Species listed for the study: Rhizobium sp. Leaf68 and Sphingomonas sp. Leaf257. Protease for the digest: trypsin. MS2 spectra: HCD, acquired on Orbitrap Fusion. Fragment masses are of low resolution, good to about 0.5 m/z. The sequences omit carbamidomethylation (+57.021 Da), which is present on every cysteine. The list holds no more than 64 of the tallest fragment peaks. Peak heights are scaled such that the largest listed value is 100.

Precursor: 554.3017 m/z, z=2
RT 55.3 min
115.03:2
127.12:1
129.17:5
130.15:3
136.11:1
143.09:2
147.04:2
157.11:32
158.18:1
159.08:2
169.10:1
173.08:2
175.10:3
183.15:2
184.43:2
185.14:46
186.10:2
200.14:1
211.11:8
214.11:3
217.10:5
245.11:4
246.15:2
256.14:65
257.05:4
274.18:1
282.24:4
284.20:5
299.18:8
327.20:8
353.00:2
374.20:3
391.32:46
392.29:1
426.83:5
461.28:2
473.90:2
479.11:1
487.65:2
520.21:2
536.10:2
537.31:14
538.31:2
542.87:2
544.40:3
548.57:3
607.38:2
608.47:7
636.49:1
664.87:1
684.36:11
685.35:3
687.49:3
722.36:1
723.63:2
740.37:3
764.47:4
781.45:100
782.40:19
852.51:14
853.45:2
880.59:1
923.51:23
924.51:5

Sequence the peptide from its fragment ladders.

With a charge of 2+, the precursor at m/z 554.3017 amounts to 1106.589 Da as a neutral molecule.

y series | from C-terminus | start H2O + H+ (19.018):
y1 175.10: +156.08 = R
y2 246.15: +71.05 = A
y3 374.20: +128.05 = K/Q
y4 537.31: +163.11 = Y
y5 684.36: +147.05 = F
y6 781.45: +97.09 = P
y7 852.51: +71.06 = A
y8 923.51: +71.00 = A
Gap from the last y ion to MH+: 184.09 = maybe A + L/I, or P + S; order not shown

b-ion series, N-terminus onward, starting at 1.007 (a proton):
b2 185.14: +184.13 = maybe A + L/I, or P + S; order not shown
b3 256.14: +71.00 = A
b4 327.20: +71.06 = A

Combined: <184.13>AAPFY(K/Q)AR. These steps give only the mass of each gap.

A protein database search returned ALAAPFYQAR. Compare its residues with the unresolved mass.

Gap 184.13 -> AL (184.121)
The whole peptide comes to 1106.587 Da, against 1106.589 measured.

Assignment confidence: 0.99
Marked peaks:
- 157.11: a2
- 175.10: y1
- 185.14: b2
- 246.15: y2
- 256.14: b3
- 299.18: a4
- 327.20: b4
- 374.20: y3
- 391.32: y6++
- 426.83: y7++
- 537.31: y4
- 538.31: y4 isotope
- 684.36: y5
- 685.35: y5 isotope
- 764.47: y6-NH3
- 781.45: y6
- 782.40: y6 isotope
- 852.51: y7
- 853.45: y7 isotope
- 923.51: y8
- 924.51: y8 isotope